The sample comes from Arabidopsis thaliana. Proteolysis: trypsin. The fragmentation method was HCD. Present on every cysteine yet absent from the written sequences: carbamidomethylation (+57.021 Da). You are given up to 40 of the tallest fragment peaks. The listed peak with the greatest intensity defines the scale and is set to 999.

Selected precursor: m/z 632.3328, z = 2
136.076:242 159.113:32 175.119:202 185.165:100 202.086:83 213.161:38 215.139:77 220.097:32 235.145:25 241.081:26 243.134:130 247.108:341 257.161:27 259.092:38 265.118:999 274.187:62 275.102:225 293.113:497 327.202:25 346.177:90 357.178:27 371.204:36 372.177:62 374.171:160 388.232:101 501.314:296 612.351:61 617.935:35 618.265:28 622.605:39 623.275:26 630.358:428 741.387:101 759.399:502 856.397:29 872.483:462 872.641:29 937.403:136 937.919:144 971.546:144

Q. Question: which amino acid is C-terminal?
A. R, arginine.

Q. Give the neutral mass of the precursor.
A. (m/z − 1.00728) × 2 = 1262.651 Da.

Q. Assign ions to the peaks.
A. 265.118 is a2; 759.399 is y6; 293.113 is b2; 872.483 is y7; 630.358 is y5; 501.314 is y4; 136.076 is Y immonium; 275.102 is b2-H2O; 175.119 is y1; 374.171 is b3-H2O; 971.546 is y8; 243.134 is int LE; 741.387 is y6-H2O; 388.232 is y3; 185.165 is int VL-CO; 215.139 is int LE-CO; 274.187 is y2; 372.177 is int LEE; 612.351 is y5-H2O; 213.161 is int VL; 259.092 is int EE; 371.204 is y3-NH3; 257.161 is y2-NH3; 357.178 is int ELN; 241.081 is int EE-H2O; 327.202 is int LNV

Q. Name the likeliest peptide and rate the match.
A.
1. EYVLEELNVR | 99%

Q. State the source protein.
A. Isoleucine--tRNA ligase, cytoplasmic (At4g10320, F4JLM5), residues 894 to 903 (not unique: other genes encoding it, 4).

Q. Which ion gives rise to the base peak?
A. m/z 265.118, ion a2, the first 2 residues (EY), charge 1+, minus CO.

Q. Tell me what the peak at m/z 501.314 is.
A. m/z 501.314 is labelled y4, which refers to the last 4 residues (LNVR), charge 1+.

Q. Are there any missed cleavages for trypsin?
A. It has none.